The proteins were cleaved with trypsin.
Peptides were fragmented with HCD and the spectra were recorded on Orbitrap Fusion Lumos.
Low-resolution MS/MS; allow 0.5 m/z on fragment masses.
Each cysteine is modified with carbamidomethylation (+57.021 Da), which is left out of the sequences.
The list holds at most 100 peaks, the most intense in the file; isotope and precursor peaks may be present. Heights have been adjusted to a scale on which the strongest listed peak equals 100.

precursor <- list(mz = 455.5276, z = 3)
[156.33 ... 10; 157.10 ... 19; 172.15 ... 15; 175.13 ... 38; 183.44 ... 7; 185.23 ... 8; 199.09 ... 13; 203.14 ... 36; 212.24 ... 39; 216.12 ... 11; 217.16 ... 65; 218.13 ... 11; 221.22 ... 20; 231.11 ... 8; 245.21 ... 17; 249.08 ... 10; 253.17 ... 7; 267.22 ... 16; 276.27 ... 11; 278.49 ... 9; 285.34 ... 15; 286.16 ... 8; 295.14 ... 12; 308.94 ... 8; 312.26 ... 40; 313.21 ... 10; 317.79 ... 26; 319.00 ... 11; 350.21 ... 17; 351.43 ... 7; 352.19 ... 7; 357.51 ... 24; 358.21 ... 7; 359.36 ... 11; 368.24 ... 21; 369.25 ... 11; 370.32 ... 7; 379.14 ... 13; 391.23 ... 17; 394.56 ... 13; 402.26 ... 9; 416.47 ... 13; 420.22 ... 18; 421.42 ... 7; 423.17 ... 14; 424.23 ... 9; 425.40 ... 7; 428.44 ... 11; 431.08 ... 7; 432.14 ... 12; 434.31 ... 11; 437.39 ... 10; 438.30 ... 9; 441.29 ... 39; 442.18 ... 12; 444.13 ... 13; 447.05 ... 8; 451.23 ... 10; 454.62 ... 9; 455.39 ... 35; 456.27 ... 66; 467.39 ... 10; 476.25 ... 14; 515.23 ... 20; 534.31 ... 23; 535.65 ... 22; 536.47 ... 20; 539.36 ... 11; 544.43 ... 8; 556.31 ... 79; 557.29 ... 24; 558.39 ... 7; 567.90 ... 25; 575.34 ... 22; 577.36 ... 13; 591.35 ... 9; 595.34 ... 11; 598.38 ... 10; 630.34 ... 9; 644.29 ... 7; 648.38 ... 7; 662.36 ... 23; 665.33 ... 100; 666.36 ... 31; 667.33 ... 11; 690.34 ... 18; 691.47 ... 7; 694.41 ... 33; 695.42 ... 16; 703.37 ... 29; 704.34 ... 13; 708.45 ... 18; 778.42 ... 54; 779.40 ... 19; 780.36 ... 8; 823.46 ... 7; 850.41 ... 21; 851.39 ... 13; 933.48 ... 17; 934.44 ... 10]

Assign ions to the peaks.
175.13 [y1], 312.26 [y2], 441.29 [y3], 556.31 [y4], 703.37 [y5], 352.19 [y5++], 850.41 [y6], 567.90 [y8++], 231.11 [b2], 368.24 [b3], 515.23 [b4], 662.36 [b5], 350.21 [b3-H2O], 644.29 [b5-H2O], 203.14 [a2], 442.18 [y3 13C], 557.29 [y4 13C], 704.34 [y5 13C], 851.39 [y6 13C]

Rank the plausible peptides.
TEHM[Oxidation]FFDEHR
Posterior probability: 99%

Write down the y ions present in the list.
y1, y2, y3, y4, y5, y6 and y8.